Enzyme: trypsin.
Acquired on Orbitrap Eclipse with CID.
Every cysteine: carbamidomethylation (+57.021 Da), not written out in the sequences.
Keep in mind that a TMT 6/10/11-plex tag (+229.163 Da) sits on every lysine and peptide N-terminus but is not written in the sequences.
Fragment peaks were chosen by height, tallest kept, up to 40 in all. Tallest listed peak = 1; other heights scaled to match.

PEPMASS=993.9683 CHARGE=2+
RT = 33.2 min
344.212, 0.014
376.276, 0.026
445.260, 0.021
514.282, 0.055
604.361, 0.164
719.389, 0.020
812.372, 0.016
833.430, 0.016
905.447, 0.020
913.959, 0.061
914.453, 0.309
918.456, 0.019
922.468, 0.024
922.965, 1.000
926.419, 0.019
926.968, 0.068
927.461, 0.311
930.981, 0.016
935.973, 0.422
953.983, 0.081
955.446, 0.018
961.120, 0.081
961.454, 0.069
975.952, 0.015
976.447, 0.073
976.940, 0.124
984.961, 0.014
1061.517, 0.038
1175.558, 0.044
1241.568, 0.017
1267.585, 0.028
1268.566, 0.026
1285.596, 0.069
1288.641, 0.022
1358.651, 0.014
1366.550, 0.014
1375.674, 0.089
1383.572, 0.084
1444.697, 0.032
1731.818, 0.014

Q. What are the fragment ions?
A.
| m/z | ion |
|---|---|
| 344.212 | b1 |
| 376.276 | y1 |
| 445.260 | b2 |
| 514.282 | b3-H3PO4 |
| 604.361 | y3 |
| 719.389 | y4 |
| 812.372 | b5 |
| 833.430 | y5 |
| 926.419 | b6 |
| 984.961 | parent-H2O^2 |
| 1061.517 | y7 |
| 1175.558 | y8 |
| 1285.596 | b10-H3PO4 |
| 1288.641 | y9 |
| 1358.651 | y10-NH3 |
| 1366.550 | b10-NH3 |
| 1375.674 | y10 |
| 1383.572 | b10 |
| 1444.697 | y11-H3PO4 |

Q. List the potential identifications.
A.
  NTS[Phospho]SLNNNNDNNK [95%]

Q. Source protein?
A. Basal complex transmembrane protein 2 (PF3D7_0704100, C0H4K4), residues 659 to 671.

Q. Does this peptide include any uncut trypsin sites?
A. None present.